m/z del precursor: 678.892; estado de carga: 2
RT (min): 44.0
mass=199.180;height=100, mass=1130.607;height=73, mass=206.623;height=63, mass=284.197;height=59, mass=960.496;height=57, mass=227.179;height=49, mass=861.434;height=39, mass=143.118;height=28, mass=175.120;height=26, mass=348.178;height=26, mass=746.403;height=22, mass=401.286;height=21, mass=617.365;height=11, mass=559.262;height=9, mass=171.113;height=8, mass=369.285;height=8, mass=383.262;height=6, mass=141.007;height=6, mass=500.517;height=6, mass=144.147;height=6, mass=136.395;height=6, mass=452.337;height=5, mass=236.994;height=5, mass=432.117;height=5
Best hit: LIGIVDETDLLR
Posterior probability: 99%
Theoretical neutral mass: 1355.7660 Da; Backbone bonds with an ion: 8 of 11; Protein match: CBS domain-containing protein (PFDSM3638_09190, A0A5C0XRM8); Species: Pyrococcus furiosus; Measured neutral mass: 1355.769 Da; Residues the ladder does not order: T8-D9
Peak annotations:
ion	m/z
a2	199.180
y10	1130.607
b3	284.197
y8	960.496
b2	227.179
y7	861.434
internal-IG-CO	143.118
y1	175.120
y6	746.403
y3	401.286
y5	617.365
internal-IG	171.113
internal-IGIV	383.262

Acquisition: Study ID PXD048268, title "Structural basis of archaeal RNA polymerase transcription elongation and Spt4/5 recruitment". Sample from Pyrococcus furiosus. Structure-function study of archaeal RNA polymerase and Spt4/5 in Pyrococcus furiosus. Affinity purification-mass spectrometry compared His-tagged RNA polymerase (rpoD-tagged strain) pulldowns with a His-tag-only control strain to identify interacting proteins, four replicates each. Conditions of this sample: material: His-tag affinity eluate from cell lysate; genotype: His-tagged rpoD (RNA polymerase subunit D); treatment: pulldown bait: His-tagged RNA polymerase; time: 12 hours growth; medium: half-strength SME with yeast extract, peptone, pyruvate; setting: 95 °C, anaerobic. Proteins were subjected to digestion with trypsin. The peptides were measured on Q Exactive HF.